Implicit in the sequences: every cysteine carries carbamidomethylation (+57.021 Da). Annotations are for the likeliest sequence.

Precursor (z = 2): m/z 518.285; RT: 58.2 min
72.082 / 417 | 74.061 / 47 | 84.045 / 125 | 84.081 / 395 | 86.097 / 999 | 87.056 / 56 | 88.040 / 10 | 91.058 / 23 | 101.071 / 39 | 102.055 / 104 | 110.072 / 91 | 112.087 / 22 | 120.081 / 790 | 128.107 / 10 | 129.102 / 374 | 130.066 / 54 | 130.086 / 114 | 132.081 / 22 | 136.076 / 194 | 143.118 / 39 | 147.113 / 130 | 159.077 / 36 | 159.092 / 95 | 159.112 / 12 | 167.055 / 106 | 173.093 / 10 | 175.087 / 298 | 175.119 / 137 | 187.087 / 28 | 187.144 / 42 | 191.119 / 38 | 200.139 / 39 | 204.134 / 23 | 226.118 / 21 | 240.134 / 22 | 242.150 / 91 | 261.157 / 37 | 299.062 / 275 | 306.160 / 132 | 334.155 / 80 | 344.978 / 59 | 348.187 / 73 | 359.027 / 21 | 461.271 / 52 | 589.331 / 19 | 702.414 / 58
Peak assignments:
147.113,y1+
261.157,y2+
348.187,y3+
461.271,y4+
589.331,y5+
702.414,y6+
334.155,b2+
129.102,y1-H2O+
130.086,y1-NH3+
306.160,a2+
242.150,IQ internal
84.045,imm(Q-NH3)
84.081,imm(K-NH3)
86.097,imm(L/I)
87.056,imm(N)
101.071,imm(Q)
120.081,imm(F)
159.092,imm(W)
Peptide call: FWIQISNK (confidence 99%)
Mods: none; Elemental formula: C50H74N12O12; Bonds covered: 6 of 7; Neutral mass: 1034.555 Da

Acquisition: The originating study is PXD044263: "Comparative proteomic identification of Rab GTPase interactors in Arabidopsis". The biological source of the sample is Arabidopsis thaliana. Conditions of this sample: strain: Col-0; material: roots; treatment: naphthyl acetic acid; dose: 5 µM; time: 3 days after treatment (17 days growth); medium: 0.3x Murashige and Skoog, 1% sucrose, liquid; extract: anti-GFP co-immunoprecipitation of crosslinked microsomes. Proteolysis: trypsin. Data acquired on Q Exactive.